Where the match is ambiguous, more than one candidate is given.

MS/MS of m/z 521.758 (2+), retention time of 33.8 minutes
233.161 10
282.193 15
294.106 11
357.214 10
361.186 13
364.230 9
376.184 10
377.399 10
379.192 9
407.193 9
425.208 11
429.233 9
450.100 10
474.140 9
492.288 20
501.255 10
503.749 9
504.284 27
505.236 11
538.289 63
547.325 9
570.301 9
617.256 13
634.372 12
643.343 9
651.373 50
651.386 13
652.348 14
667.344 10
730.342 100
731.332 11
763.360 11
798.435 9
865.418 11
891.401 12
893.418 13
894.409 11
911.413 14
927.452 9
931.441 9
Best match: EDFLKDYI 99%
PTMs: none | Elemental formula: C49H71N9O16 | Backbone bonds with an ion: 4 of 7 | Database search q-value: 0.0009 | Organism: Mus musculus | Measured neutral mass: 1041.501 Da | Stretches of unproven order: E1-D2, K5-Y7
Annotation: 357.214 is internal LKD, 407.193 is internal KDY, 504.284 is internal DFLK, 505.236 is b4, 538.289 is y4, 651.373 is y5, 730.342 is b6-H2O, 731.332 is b6-NH3, 798.435 is y6, 893.418 is b7-H2O, 911.413 is b7

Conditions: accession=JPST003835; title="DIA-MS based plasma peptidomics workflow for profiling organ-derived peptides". The biological material was derived from Mus musculus. Experimental condition: material: plasma; extract: endogenous peptide extract. The peptides were measured without protease digestion. The experiment used timsTOF HT as its mass spectrometer.